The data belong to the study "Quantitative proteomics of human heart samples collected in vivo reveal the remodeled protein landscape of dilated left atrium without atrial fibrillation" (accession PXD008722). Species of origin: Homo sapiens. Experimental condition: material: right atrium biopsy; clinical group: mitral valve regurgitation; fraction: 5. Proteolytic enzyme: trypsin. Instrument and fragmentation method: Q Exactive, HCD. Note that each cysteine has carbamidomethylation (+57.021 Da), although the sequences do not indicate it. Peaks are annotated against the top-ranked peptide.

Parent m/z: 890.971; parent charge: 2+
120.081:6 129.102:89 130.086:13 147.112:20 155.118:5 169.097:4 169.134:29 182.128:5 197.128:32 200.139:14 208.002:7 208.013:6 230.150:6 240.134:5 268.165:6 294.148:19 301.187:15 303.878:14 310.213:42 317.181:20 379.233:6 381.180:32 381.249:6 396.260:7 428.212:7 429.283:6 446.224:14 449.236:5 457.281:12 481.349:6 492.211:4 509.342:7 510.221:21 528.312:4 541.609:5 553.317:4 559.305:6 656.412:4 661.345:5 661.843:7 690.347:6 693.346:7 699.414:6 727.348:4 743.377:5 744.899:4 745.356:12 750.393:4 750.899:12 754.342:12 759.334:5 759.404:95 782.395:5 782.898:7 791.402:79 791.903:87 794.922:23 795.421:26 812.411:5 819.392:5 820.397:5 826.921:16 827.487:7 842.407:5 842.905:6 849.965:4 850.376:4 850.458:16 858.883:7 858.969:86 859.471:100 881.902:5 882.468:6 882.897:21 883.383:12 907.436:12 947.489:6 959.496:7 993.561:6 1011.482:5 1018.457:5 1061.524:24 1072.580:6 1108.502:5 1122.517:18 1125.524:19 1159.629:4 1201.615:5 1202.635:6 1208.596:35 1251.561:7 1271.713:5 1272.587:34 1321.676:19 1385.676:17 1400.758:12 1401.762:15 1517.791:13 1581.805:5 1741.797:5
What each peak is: 120.081 immonium F, 129.102 y1-H2O, 130.086 y1-NH3, 147.112 y1, 182.128 b2-H2O, 200.139 b2, 230.150 y2-CH4SO, 268.165 internal-APV, 294.148 y2, 310.213 internal-PVL, 317.181 y3-CH4SO, 379.233 b4-NH3, 381.180 y3, 381.249 internal-APVL, 396.260 b4, 446.224 y4-CH4SO, 457.281 internal-PVLF, 481.349 a5, 492.211 y4-H2O, 509.342 b5, 510.221 y4, 559.305 y5-CH4SO, 656.412 b6, 661.345 y11-CH4SO++, 661.843 y11-CH4SO++ isotope, 690.347 y6-CH4SO, 693.346 y11++, 699.414 internal-PVLFNK, 754.342 y6, 759.404 y13-CH4SO++, 782.395 y13-H2O++, 782.898 y13-H2O++ isotope, 791.402 y13++, 791.903 y13++ isotope, 794.922 y14-CH4SO++, 795.421 y14-CH4SO++ isotope, 819.392 y7-CH4SO, 820.397 y7-CH4SO isotope, 826.921 y14++, 858.969 p-CH4SO++, 859.471 p-CH4SO++ isotope, 883.383 y7, 947.489 y8-CH4SO, 1011.482 y8, 1061.524 y9-CH4SO, 1108.502 y9-NH3, 1125.524 y9, 1208.596 y10-CH4SO, 1271.713 b11, 1272.587 y10, 1321.676 y11-CH4SO, 1385.676 y11, 1400.758 b12, 1401.762 b12 isotope, 1517.791 y13-CH4SO, 1581.805 y13
Proposed peptides:
1. KAPVLFNKEMIESM(ox)K, 0.99
PTMs: oxidation on M14
Calculated mass: 1779.9263 Da
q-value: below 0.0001
Source protein: NAD(P) transhydrogenase, mitochondrial (NNT, Q13423)
Protein's organism: Homo sapiens
Residues whose order the peaks leave open: P3-V4, M10-I11